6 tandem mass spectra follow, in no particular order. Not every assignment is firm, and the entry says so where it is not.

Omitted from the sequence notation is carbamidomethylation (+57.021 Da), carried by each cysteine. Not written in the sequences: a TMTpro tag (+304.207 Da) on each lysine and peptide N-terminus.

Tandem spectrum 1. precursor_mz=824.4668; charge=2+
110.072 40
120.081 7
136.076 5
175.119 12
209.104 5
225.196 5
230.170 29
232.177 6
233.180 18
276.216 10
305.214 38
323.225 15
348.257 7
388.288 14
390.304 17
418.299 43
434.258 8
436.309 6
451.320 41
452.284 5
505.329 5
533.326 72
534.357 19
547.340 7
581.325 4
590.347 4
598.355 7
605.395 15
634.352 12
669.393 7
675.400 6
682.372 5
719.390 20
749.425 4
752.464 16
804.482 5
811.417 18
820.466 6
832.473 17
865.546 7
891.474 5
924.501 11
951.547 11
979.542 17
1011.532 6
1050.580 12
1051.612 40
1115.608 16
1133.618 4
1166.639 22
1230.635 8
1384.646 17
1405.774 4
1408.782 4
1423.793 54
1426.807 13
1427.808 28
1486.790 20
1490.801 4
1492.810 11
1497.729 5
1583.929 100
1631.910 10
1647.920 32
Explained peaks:
- y(1), 451.32
- y(2), 598.36
- y(3), 669.39
- y(7), 1115.61
- y(8), 1230.64
- b(1), 418.30
- b(2), 533.33
- b(3), 590.35
- b(4), 719.39
- b(5), 832.47
- b(6), 979.54
- b(7), 1050.58
- y(2)-CH4SO, 534.36
- y(2)-NH3, 581.33
- y(3)-CH4SO, 605.40
- y(4)-CH4SO, 752.46
- y(5)-CH4SO, 865.55
- y(7)-CH4SO, 1051.61
- y(8)-CH4SO, 1166.64
- b(8)-CH4SO, 1133.62
- a(1), 390.30
- a(2), 505.33
- a(5), 804.48
- a(6), 951.55
- prec, 1647.92
- imm(F), 120.08
- whole tag, 305.21
Proposed sequence: LN(deam)GEIFAM(ox)K
Assignment confidence: confident
Competing matches: none in contention
Backbone bonds with an ion: 8 of 8
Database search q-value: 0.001

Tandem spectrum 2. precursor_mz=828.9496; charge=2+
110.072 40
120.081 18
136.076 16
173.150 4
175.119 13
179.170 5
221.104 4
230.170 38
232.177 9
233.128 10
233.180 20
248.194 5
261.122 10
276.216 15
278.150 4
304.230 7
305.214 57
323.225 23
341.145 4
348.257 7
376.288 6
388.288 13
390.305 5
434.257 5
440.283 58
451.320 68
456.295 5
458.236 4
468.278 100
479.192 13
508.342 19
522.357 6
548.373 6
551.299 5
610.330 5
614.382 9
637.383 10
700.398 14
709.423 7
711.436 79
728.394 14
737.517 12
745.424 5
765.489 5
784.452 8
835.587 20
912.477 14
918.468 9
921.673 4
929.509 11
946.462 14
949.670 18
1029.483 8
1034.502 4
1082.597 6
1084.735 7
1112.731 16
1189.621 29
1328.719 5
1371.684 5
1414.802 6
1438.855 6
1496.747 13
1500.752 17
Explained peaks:
- y(1), 451.32
- y(2), 614.38
- y(3), 711.44
- y(4), 929.51
- y(6), 1189.62
- b(1), 468.28
- b(3), 728.39
- b(4), 946.46
- y(4)-NH3, 912.48
- a(1), 440.28
- a(3), 700.40
- a(4), 918.47
- internal PY-CO, 233.13
- internal PY, 261.12
- internal PYW(diox), 479.19
- imm(Y), 136.08
- whole tag, 305.21
Proposed sequence: YPYW(diox)PYK
Assignment confidence: fairly confident
Competing matches: none in contention
Backbone bonds with an ion: 5 of 6
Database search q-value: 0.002

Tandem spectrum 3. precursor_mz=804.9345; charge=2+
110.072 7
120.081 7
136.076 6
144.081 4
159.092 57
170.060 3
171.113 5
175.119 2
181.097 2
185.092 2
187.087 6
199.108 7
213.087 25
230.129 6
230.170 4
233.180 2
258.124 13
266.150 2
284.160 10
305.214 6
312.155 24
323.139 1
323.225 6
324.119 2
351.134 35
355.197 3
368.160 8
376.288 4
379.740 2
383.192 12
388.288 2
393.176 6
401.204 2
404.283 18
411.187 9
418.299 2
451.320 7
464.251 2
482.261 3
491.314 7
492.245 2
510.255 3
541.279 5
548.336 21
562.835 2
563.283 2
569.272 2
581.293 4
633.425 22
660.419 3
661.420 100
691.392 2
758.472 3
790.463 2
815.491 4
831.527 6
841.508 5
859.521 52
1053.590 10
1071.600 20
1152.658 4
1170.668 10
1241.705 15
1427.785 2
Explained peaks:
- y(2), 368.16
- b(1), 404.28
- b(2), 491.31
- b(3), 548.34
- b(4), 661.42
- b(5), 758.47
- b(6), 859.52
- b(8), 1071.60
- b(9), 1170.67
- b(10), 1241.71
- b(11), 1427.79
- b(6)-H2O, 841.51
- b(8)-H2O, 1053.59
- b(9)-H2O, 1152.66
- a(1), 376.29
- a(4), 633.43
- a(6), 831.53
- internal GL, 171.11
- internal PT-H2O, 181.10
- internal PD-CO, 185.09
- internal PT, 199.11
- internal PD, 213.09
- internal AW-CO, 230.13
- internal AW, 258.12
- internal PDV, 312.16
- internal SGLP, 355.20
- internal PDVA, 383.19
- internal PTPD, 411.19
- internal PTPDV, 510.26
- internal PDVAW, 569.27
- internal PTPDVA, 581.29
- imm(Y), 136.08
- imm(W), 159.09
- whole tag, 305.21
Proposed sequence: VSGLPTPDVAWY
Assignment confidence: confident
Competing matches: none in contention
Backbone bonds with an ion: 10 of 11
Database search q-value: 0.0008
Specificity: one end was not made by the enzyme

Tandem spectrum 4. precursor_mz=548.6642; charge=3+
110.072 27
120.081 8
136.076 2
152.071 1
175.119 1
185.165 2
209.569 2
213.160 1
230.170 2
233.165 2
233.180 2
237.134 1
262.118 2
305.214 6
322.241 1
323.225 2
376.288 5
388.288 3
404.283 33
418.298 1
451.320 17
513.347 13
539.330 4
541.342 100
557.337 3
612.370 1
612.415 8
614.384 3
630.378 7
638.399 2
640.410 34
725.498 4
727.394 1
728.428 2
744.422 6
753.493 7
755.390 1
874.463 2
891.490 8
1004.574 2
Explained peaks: -
Proposed sequence: unidentified

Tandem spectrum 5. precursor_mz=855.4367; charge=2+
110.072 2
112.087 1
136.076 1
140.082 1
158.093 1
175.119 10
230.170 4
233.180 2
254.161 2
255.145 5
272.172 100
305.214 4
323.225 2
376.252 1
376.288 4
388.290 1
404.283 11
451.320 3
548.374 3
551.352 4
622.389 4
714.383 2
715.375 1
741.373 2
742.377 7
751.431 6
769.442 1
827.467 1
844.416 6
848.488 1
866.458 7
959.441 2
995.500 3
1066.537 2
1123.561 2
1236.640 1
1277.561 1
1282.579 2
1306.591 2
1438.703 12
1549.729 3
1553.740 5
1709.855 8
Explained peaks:
- y(1), 175.12
- y(2), 272.17
- y(7), 715.38
- y(8), 844.42
- y(9), 959.44
- y(12), 1306.59
- b(1), 404.28
- b(2), 551.35
- b(3), 622.39
- b(4), 751.43
- b(5), 866.46
- b(6), 995.50
- b(7), 1066.54
- b(8), 1123.56
- b(9), 1236.64
- b(11), 1438.70
- y(1)-NH3, 158.09
- y(2)-H2O, 254.16
- y(2)-NH3, 255.15
- a(1), 376.29
- imm(R-NH3), 112.09
- whole tag, 305.21
Proposed sequence: VFAEN(deam)EAGLSDPR
Assignment confidence: confident
Competing matches: none in contention
Backbone bonds with an ion: 11 of 12
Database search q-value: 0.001

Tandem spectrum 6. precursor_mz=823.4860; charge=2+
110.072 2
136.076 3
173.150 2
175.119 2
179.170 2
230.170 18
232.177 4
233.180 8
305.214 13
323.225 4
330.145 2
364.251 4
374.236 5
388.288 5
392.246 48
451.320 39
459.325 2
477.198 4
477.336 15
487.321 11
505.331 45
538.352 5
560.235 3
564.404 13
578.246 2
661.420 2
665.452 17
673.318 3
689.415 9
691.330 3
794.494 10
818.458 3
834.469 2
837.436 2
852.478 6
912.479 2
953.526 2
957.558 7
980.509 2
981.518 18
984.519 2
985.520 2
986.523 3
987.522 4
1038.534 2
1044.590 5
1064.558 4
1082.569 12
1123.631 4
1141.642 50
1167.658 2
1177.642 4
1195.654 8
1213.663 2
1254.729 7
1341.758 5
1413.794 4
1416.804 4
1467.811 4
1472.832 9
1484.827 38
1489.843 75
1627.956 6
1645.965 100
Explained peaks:
- y(1), 451.32
- y(2), 564.40
- y(3), 665.45
- y(4), 794.49
- y(5), 957.56
- y(6), 1044.59
- y(7), 1141.64
- y(8), 1254.73
- b(1), 392.25
- b(2), 505.33
- b(4), 689.42
- b(5), 852.48
- b(6), 981.52
- b(7), 1082.57
- b(8), 1195.65
- y(7)-H2O, 1123.63
- b(2)-H2O, 487.32
- b(5)-H2O, 834.47
- b(7)-H2O, 1064.56
- b(8)-H2O, 1177.64
- a(1), 364.25
- a(2), 477.34
- a(4), 661.42
- a(6), 953.53
- a(8), 1167.66
- prec, 1645.97
- internal PSYE, 477.20
- internal PSYET, 578.25
- internal PSYETL, 691.33
- imm(Y), 136.08
- whole tag, 305.21
Proposed sequence: SLPSYETLK
Assignment confidence: confident
Competing matches: none in contention
Backbone bonds with an ion: 8 of 8
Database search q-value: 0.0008
Specificity: one end was not made by the enzyme

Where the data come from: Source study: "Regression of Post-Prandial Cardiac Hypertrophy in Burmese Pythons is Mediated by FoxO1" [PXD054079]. The sample was taken from Python bivittatus. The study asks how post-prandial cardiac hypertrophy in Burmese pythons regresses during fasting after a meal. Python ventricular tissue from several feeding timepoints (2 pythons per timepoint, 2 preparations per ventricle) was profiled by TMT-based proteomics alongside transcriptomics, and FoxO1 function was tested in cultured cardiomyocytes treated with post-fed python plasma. Proteins were proteolysed with trypsin. The measurements were made on Q Exactive HF-X. These are deconvoluted peaks, so an ion of higher charge, the precursor included, can appear at its 1+ m/z.